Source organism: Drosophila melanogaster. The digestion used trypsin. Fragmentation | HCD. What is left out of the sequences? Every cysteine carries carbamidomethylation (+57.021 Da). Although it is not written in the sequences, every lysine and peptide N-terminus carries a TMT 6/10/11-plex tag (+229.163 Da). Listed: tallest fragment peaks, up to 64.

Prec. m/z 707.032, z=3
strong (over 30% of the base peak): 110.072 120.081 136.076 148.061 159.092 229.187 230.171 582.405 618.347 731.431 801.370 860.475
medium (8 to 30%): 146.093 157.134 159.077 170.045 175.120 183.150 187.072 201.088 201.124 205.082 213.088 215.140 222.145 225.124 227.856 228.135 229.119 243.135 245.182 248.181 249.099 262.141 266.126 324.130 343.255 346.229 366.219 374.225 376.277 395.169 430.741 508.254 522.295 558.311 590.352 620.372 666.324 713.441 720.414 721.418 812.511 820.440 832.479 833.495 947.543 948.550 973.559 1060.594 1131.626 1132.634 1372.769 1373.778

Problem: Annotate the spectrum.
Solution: 148.06 -> y1 | 205.08 -> y2 | 374.23 -> b2 | 618.35 -> b4 | 731.43 -> b5 | 860.48 -> b6 | 973.56 -> b7 | 1060.59 -> b8 | 1131.63 -> b9 | 1372.77 -> b12 | 187.07 -> y2-H2O | 346.23 -> a2 | 590.35 -> a4 | 832.48 -> a6 | 159.08 -> int(SA) | 201.12 -> int(LS) | 215.14 -> int(LE-CO) | 225.12 -> int(LE-H2O) | 243.14 -> int(LE) | 266.13 -> int(AGH) | 324.13 -> int(GHE) | 395.17 -> int(AGHE) | 110.07 -> imm H | 120.08 -> imm F | 136.08 -> imm Y | 230.17 -> cleaved tag | 1132.63 -> b9 13C | 1373.78 -> b12 13C

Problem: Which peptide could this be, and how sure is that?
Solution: GSPFLELSALAGHELYGE
Certainty: almost certain

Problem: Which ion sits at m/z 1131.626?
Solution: Peak m/z 1131.626 -> b9: the first 9 residues (GSPFLELSA), charge 1+.

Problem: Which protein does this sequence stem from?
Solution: Probable methylcrotonoyl-CoA carboxylase beta chain, mitochondrial (Mccc2, Q9V9A7), residues 93 to 110.

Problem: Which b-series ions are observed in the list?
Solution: b2, b4, b5, b6, b7, b8, b9 and b12.

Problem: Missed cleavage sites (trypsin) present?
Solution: None were missed.